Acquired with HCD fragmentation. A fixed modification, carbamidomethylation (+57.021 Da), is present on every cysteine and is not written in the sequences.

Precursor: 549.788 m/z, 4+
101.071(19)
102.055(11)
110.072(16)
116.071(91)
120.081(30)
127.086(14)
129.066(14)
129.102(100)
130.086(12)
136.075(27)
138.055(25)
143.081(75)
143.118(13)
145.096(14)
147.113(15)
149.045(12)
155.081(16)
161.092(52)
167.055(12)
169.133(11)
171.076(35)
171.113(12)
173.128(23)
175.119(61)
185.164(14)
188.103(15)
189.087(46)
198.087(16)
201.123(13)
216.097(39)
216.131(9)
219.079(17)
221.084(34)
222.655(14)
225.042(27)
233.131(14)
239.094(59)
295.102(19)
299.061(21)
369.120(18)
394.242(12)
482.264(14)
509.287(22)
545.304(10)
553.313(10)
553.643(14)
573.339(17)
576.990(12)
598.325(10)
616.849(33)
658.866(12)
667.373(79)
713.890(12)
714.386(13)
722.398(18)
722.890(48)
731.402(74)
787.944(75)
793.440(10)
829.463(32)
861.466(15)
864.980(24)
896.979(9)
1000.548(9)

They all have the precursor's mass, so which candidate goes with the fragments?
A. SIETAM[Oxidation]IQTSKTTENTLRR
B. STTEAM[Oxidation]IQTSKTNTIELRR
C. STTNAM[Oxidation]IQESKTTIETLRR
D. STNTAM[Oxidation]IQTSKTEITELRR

Answer: D, STNTAM[Oxidation]IQTSKTEITELRR. Matches among the b and y ions: 3 for A, 5 for B, 10 for C and 12 for D.

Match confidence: 0.99
Matched peaks:
667.373,y11^2
787.944,y13^2
731.402,y12^2
175.119,y1
161.092,a2
722.890,y12-NH3^2
189.087,b2
171.076,b2-H2O
616.849,y10^2
829.463,y14-CH4SO^2
864.980,y15-CH4SO^2
509.287,y8^2
101.071,Imm-Q
722.398,y12-H2O^2
861.466,y14^2
222.655,y3^2
658.866,y11-NH3^2
394.242,y6^2
102.055,Imm-E
598.325,y15^3
896.979,y15^2
1000.548,y8-NH3